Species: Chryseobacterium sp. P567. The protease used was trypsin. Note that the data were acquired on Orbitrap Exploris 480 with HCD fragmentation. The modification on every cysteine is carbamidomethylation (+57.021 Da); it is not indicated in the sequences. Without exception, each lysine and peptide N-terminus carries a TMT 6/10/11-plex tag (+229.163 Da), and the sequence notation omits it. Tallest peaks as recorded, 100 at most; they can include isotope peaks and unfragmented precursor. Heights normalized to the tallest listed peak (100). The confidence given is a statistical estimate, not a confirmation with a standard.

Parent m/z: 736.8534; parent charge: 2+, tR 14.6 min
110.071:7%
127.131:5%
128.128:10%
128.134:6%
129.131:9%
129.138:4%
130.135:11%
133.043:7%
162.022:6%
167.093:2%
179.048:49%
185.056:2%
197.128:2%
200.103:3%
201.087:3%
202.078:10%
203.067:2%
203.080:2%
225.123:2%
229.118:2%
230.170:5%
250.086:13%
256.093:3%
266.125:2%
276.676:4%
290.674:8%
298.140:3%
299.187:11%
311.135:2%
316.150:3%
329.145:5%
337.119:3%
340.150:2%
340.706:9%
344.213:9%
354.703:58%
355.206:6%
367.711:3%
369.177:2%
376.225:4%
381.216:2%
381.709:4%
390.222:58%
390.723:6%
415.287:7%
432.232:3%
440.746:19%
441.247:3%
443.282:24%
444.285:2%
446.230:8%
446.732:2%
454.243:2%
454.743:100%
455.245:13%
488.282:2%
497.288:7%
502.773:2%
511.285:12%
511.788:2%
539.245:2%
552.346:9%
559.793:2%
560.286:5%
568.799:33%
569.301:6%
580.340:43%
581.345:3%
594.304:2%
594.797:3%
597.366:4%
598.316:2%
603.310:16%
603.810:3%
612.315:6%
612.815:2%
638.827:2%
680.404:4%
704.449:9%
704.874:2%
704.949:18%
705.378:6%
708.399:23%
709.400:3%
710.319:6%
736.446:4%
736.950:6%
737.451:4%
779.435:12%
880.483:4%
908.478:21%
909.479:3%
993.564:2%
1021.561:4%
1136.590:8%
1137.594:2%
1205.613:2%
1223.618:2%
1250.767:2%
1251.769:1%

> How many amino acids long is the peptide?
Residue count: 11.

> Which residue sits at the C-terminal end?
The residue is cysteine (C).

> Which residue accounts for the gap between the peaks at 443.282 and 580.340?
Observed difference: 137.058. Matching residue: histidine (H). Residue mass: 137.059.

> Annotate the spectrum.
179.048 y1 +C, 250.086 y2 +A, 337.119 y3 +S, 344.213 b1 +N, 443.282 b2 +V, 580.340 b3 +H, 708.399 b4 +Q, 779.435 b5 +A, 390.222 b5^2, 908.478 b6 +E, 454.743 b6^2, 1021.561 b7 +I, 511.285 b7^2, 1136.590 b8 +D, 568.799 b8^2, 1223.618 b9 +S, 612.315 b9^2, 381.216 b5-H2O^2, 381.709 b5-NH3^2, 446.230 b6-NH3^2, 502.773 b7-NH3^2, 559.793 b8-H2O^2, 560.286 b8-NH3^2, 1205.613 b9-H2O, 603.310 b9-H2O^2, 638.827 b10-H2O^2, 415.287 a2, 552.346 a3, 680.404 a4, 880.483 a6, 993.564 a7, 185.056 internal DS-H2O, 200.103 internal QA, 201.087 internal AE, 203.067 internal DS, 229.118 internal ID, 266.125 internal HQ, 298.140 internal IDS-H2O, 311.135 internal QAE-H2O, 316.150 internal IDS, 329.145 internal QAE, 110.071 H immonium, 133.043 C(cam) immonium, 230.170 tag ion, 127.131 reporter, 128.128 reporter, 128.134 reporter, 129.131 reporter, 129.138 reporter, 130.135 reporter, 390.723 b5^2 iso1, 444.285 b2 iso1, 446.732 b6-NH3^2 iso1, 455.245 b6^2 iso1, 511.788 b7^2 iso1, 569.301 b8^2 iso1, 581.345 b3 iso1, 603.810 b9-H2O^2 iso1, 612.815 b9^2 iso1, 709.400 b4 iso1, 909.479 b6 iso1, 1137.594 b8 iso1

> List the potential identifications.
NVHQAEIDSAC, 99%

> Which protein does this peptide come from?
L-glutamate gamma-semialdehyde dehydrogenase (AOB46_02940, A0A0N0ZXJ0, Chryseobacterium indologenes), residues 133 to 143; it is shared, with other genes numbering 3.

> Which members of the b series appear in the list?
b1, b2, b3, b4, b5, b6, b7, b8 and b9.

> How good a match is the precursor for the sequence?
Error in ppm: -0.4 (calculated m/z 736.8537).

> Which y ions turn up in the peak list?
y1, y2 and y3.